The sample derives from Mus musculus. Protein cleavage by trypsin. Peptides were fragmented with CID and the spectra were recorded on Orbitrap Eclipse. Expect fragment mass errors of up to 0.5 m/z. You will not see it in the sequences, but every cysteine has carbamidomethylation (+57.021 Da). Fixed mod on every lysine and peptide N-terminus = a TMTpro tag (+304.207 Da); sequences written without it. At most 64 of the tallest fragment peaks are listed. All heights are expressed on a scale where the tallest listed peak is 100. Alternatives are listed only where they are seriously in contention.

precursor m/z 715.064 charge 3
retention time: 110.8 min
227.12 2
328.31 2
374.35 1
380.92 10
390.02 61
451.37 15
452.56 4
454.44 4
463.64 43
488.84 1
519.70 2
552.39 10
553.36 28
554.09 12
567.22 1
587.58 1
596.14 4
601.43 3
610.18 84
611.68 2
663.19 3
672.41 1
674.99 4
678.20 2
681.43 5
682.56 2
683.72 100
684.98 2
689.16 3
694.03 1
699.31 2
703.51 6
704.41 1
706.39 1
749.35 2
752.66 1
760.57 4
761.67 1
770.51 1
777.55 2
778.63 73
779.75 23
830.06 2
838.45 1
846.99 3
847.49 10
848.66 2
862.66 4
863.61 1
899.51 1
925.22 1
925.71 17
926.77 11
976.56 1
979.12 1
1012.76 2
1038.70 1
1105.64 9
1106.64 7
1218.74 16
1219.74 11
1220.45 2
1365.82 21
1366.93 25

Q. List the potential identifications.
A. TIDDLNEIFPETK [secure]

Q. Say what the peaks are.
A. 451.37 -> y(1); 552.39 -> y(2); 681.43 -> y(3); 778.63 -> y(4); 390.02 -> y(4)²⁺; 925.71 -> y(5); 463.64 -> y(5)²⁺; 1038.70 -> y(6); 862.66 -> b(5); 976.56 -> b(6); 1105.64 -> b(7); 553.36 -> b(7)²⁺; 1218.74 -> b(8); 610.18 -> b(8)²⁺; 1365.82 -> b(9); 683.72 -> b(9)²⁺; 846.99 -> b(12)²⁺; 760.57 -> y(4)-H2O; 689.16 -> y(9)-H2O²⁺; 452.56 -> y(1) isotope; 682.56 -> y(3) isotope; 761.67 -> y(4)-H2O isotope; 779.75 -> y(4) isotope; 863.61 -> b(5) isotope; 926.77 -> y(5) isotope; 1106.64 -> b(7) isotope; 1219.74 -> b(8) isotope

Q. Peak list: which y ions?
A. y1, y2, y3, y4, y5 and y6.

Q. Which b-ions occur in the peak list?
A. b5, b6, b7, b8, b9 and b12.

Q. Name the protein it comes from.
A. ATP synthase peripheral stalk subunit d, mitochondrial (Atp5pd, Q9DCX2), residues 132 to 144.

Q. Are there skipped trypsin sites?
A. None were missed.